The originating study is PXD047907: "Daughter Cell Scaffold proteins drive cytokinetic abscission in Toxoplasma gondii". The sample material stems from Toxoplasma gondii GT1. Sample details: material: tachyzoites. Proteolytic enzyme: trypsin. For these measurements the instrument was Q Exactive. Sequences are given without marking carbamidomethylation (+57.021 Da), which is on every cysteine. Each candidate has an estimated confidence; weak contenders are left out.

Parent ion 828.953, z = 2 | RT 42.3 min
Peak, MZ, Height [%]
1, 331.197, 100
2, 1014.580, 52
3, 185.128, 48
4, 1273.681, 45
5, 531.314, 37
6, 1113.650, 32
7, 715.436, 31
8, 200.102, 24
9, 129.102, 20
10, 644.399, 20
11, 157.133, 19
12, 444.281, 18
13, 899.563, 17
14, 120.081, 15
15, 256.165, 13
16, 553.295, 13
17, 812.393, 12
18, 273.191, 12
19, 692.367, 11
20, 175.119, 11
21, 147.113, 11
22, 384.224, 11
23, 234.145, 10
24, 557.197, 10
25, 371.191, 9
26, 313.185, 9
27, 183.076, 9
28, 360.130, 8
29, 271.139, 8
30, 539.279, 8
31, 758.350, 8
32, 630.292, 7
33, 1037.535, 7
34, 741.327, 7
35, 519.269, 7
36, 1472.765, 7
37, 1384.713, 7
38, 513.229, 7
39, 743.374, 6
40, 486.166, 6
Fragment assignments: 147.113 = y1, 234.145 = y2, 331.197 = y3, 444.281 = y4, 531.314 = y5, 644.399 = y6, 715.436 = y7, 899.563 = y9, 1014.580 = y10, 1113.650 = y11, 1273.681 = y12, 1472.765 = y14, 185.128 = b2, 256.165 = b3, 384.224 = b4, 758.350 = b7, 129.102 = y1-H2O, 313.185 = y3-H2O, 1384.713 = y13-NH3, 692.367 = y13-H2O^2, 741.327 = b7-NH3, 157.133 = a2, 200.102 = int. AQ, 271.139 = int. AAQ, 371.191 = int. DALA
Best match: IAAQCVDALAISLPSK, 0.99
Mods: only the fixed ones | Matched intensity: 81% | Bonds covered: 13 of 15 | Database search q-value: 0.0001 | Protein: HEAT repeat-containing protein (TGGT1_231600, A0A125YHR1) | Neutral mass: 1655.891 Da | Order not fixed by the main ion series: I1-A2, A8-L9